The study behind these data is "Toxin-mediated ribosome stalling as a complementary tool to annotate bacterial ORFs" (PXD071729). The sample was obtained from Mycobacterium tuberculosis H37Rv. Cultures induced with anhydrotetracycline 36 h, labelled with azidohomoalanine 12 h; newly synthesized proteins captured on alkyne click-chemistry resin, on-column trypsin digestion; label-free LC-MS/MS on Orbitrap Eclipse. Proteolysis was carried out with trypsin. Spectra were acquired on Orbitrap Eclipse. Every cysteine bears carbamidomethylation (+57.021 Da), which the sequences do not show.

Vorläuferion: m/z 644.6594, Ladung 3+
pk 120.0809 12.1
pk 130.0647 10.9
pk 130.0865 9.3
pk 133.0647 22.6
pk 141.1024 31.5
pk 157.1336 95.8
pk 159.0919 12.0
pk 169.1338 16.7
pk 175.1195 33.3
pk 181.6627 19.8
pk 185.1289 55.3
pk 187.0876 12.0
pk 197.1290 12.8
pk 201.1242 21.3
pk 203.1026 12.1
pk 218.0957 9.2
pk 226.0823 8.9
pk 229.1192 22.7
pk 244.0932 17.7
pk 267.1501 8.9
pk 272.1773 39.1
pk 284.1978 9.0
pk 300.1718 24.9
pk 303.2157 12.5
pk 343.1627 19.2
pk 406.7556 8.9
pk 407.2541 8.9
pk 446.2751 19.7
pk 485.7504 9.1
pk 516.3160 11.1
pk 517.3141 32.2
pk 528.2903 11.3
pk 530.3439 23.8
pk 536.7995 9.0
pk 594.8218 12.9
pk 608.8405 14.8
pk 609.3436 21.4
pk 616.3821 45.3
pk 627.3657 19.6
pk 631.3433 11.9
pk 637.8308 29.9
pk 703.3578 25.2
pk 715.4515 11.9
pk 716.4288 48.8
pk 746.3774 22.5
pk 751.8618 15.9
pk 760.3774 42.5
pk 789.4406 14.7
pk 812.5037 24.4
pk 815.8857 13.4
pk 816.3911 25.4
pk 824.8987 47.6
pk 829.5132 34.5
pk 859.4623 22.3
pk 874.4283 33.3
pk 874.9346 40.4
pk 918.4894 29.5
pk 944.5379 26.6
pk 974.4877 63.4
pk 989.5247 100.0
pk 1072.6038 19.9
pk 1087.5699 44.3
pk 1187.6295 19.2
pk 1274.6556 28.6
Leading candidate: ALVENMSDQDIWNLKR [99%]
Mods: none
Precursor error: -0.4 ppm
Share of listed intensity explained: 54%
Backbone bonds with an ion: 13 of 15
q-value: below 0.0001
From protein: Pyruvate dehydrogenase E1 component (aceE, P9WIS9)
Position in protein: 376-391
Protein's organism: Mycobacterium tuberculosis
Neutral mass: 1930.956 Da
Stretches of unproven order: A1-L2, N13-L14
Peak assignments: [(175.1195, "y(1)+ +R"), (303.2157, "y(2)+ +K"), (530.3439, "y(4)+ +NL"), (716.4288, "y(5)+ +W"), (829.5132, "y(6)+ +I"), (944.5379, "y(7)+ +D"), (1072.6038, "y(8)+ +Q"), (536.7995, "y(8)++"), (1187.6295, "y(9)+ +D"), (1274.6556, "y(10)+ +S"), (637.8308, "y(10)++"), (703.3578, "y(11)++ +M"), (760.3774, "y(12)++ +N"), (824.8987, "y(13)++ +E"), (874.4283, "y(14)++ +V"), (185.1289, "b(2)+ +AL"), (284.1978, "b(3)+ +V"), (528.2903, "y(8)-NH3++"), (751.8618, "y(12)-NH3++"), (815.8857, "y(13)-H2O++"), (816.3911, "y(13)-NH3++"), (157.1336, "a(2)+"), (201.1242, "internal-VE-CO"), (226.0823, "internal-EN-H2O"), (229.1192, "internal-VE"), (244.0932, "internal-EN"), (272.1773, "internal-IW-CO"), (300.1718, "internal-IW"), (343.1627, "internal-VEN"), (159.0919, "immonium W"), (874.9346, "y(14)++ iso1")]